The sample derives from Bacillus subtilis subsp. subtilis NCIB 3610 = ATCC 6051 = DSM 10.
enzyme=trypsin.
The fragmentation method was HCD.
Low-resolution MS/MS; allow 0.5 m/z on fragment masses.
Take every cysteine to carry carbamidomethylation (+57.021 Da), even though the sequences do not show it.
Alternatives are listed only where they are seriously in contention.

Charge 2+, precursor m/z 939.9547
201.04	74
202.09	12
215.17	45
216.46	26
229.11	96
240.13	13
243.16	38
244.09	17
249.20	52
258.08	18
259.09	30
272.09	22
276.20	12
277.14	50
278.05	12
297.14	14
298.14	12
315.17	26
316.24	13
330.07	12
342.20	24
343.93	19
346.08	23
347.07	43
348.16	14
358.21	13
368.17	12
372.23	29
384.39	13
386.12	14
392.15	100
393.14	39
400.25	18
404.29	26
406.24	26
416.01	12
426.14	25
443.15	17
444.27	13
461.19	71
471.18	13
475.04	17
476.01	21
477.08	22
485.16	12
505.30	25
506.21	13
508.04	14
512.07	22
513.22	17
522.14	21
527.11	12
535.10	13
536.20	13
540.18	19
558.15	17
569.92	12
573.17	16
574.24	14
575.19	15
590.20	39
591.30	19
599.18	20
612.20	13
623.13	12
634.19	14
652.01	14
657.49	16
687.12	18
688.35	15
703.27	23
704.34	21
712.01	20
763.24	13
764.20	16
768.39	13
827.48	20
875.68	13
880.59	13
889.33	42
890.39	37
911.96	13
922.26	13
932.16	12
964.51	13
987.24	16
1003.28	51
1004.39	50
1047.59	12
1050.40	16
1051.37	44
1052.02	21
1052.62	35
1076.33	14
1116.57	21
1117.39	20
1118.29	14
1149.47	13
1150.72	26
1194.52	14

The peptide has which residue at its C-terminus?
Lysine (K).

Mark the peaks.
276.20 y2 +EK; 347.07 y3 +A; 404.29 y4 +G; 461.19 y5 +G; 590.20 y6 +E; 703.27 y7 +L; 889.33 y9 +GE; 1003.28 y10 +N; 1116.57 y11 +L; 229.11 b2 +DI; 392.15 b3 +Y; 505.30 b4 +L; 634.19 b5 +E; 763.24 b6 +E; 1047.59 b9 +LNG; 259.09 y2-NH3; 201.04 a2; 591.30 y6 M+1

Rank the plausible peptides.
* DIYLEELNGELEGGAEK (confidence 99%)

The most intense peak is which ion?
m/z 392.15: b3, the first 3 residues (DIY), charge 1+.

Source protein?
Uncharacterized protein YdhF (ydhF, O05497), residues 163 to 179.

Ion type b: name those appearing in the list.
b2, b3, b4, b5, b6 and b9.